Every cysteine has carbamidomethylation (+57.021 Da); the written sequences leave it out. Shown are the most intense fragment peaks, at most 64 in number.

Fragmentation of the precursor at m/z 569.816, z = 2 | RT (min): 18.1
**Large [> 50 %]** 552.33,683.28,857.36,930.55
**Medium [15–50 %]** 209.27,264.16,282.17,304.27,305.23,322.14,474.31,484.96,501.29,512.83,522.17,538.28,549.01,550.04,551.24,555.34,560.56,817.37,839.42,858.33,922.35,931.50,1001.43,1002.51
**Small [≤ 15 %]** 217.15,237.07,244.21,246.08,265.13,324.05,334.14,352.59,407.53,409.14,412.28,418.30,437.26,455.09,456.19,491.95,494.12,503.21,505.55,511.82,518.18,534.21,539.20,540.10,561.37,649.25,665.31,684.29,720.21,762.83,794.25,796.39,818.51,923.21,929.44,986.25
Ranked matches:
#1 HALK[+6.0201]GAGTDEK[+6.0201] | secure, 99%
Mods: a heavy SILAC label on K4 and a heavy SILAC label on K11 | Calculated mass: 1137.6181 Da | Matched intensity: 48% | Bonds covered: 7 of 10 | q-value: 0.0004 | Measured neutral mass: 1137.617 Da | Order not shown by the fragments: G5-A6, G7-D9
Annotated peaks:
  857.36 b9
  930.55 y9
  683.28 y7
  560.56 p-H2O^2
  209.27 b2
  282.17 y2
  304.27 b3-H2O
  817.37 y8
  858.33 b9 13C
  931.50 y9 13C
  1001.43 y10
  322.14 b3
  839.42 b9-H2O
  555.34 y5
  501.29 y10^2
  456.19 b4
  684.29 y7 13C
  818.51 y8 13C
  986.25 b10
  665.31 y7-H2O
  409.14 y8^2

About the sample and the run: The biological material was derived from Mus musculus. Recorded for this sample: treatment: pulsed SILAC heavy lysine diet. The peptides result from digestion with trypsin. Peptides were fragmented with CID. MS2 resolution: low (0.5 m/z tolerance).